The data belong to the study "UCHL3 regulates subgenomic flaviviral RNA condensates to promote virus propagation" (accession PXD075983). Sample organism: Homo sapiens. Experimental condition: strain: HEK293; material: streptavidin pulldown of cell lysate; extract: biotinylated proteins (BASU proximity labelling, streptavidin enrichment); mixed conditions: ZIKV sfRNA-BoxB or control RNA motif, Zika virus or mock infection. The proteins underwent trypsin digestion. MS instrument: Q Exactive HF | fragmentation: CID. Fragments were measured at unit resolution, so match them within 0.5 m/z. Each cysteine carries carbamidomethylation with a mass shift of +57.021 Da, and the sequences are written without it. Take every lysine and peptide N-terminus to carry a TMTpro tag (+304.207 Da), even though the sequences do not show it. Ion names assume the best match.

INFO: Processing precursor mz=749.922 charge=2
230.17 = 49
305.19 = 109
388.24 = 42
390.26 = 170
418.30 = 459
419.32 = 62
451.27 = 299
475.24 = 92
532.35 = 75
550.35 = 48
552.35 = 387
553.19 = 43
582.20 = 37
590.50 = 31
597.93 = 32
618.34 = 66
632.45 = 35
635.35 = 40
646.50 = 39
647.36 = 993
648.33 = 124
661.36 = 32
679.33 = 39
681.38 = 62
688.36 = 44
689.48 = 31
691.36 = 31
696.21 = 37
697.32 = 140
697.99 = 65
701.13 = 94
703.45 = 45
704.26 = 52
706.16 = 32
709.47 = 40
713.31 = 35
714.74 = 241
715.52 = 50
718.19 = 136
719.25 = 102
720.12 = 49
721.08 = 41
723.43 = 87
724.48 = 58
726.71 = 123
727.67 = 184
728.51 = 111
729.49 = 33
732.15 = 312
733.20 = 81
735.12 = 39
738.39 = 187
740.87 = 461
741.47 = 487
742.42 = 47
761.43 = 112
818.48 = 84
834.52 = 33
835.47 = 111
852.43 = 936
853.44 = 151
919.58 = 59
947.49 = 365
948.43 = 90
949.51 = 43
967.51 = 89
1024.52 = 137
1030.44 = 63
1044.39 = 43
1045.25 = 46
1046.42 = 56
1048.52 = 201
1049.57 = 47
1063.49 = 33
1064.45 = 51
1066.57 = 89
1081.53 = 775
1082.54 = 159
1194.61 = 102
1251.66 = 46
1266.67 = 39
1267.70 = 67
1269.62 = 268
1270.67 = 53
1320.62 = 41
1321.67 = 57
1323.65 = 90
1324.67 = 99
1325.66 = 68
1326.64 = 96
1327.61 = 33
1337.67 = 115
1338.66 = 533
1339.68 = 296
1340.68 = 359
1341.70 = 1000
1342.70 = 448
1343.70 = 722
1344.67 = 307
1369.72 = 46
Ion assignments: 390.26 (a1); 418.30 (b1); 419.32 (b1 M+1); 451.27 (y1); 532.35 (y2-H2O); 647.36 (y3); 648.33 (y3 M+1); 738.39 (b3); 740.87 (precursor-H2O++); 761.43 (y4); 834.52 (b4-H2O); 835.47 (b4-NH3); 852.43 (b4); 853.44 (b4 M+1); 1030.44 (b6-H2O); 1048.52 (b6); 1049.57 (b6 M+1); 1063.49 (y6-H2O); 1064.45 (y6-NH3); 1081.53 (y6); 1082.54 (y6 M+1)
Peptide: LCCNPVK
Reliability: 95%
Modified residues: only the fixed ones; Chemical formula: C52[13C]14H113N13[15N]4O17S2